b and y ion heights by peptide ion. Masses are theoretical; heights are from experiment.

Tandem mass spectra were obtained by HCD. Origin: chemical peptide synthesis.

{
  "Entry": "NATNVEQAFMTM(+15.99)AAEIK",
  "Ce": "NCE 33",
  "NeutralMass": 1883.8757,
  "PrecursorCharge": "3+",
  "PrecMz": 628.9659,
  "mz_array": [147.113, 186.087, 260.197, 287.135, 389.239, 460.277, 500.246, 531.314, 629.289, 678.349, 779.397, 828.385, 910.437, 1057.506],
  "intensity_array": [100, 55, 60, 26, 14, 26, 59, 57, 42, 32, 64, 18, 42, 23],
  "assignment": ["y1", "b2", "y2", "b3", "y3", "y4", "b5", "y5", "b6", "y6", "y7", "b8", "y8", "y9"]
}

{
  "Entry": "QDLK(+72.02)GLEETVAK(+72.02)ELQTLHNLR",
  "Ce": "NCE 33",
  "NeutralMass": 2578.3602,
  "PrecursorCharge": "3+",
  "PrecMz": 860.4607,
  "mz_array": [175.119, 244.093, 288.203, 357.177, 377.222, 402.246, 539.305, 557.293, 614.314, 652.389, 662.373, 697.891, 753.437, 797.949, 862.471, 881.495, 926.992, 983.534, 994.579, 1012.045, 1112.103, 1123.622, 1256.637, 1323.738, 1394.775, 1493.844, 1594.891],
  "intensity_array": [49, 48, 13, 55, 9, 35, 53, 21, 6, 31, 6, 22, 59, 18, 9, 51, 16, 11, 60, 42, 17, 100, 8, 59, 83, 13, 11],
  "assignment": ["y1", "b2", "y2", "b3", "y6++", "y3", "y4", "b4", "b5", "y5", "y10++", "y11++", "y6", "y13++", "y14++", "y7", "y15++", "y16++", "y8", "y17++", "y18++", "y9", "b11", "y10", "y11", "y12", "y13"]
}

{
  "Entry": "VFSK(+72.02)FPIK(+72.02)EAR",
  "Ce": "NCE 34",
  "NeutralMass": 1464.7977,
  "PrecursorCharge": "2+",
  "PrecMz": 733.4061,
  "mz_array": [175.119, 246.156, 247.144, 334.176, 375.199, 393.229, 466.764, 534.292, 575.315, 646.350, 688.399, 785.452, 932.520, 1132.636, 1219.668, 1220.656, 1366.737],
  "intensity_array": [7, 6, 13, 1, 4, 5, 4, 3, 6, 1, 3, 100, 57, 12, 38, 23, 1],
  "assignment": ["y1", "y2", "b2", "b3", "y3", "y6++", "y7++", "b4", "y4", "b10++", "y5", "y6", "y7", "y8", "y9", "b9", "y10"]
}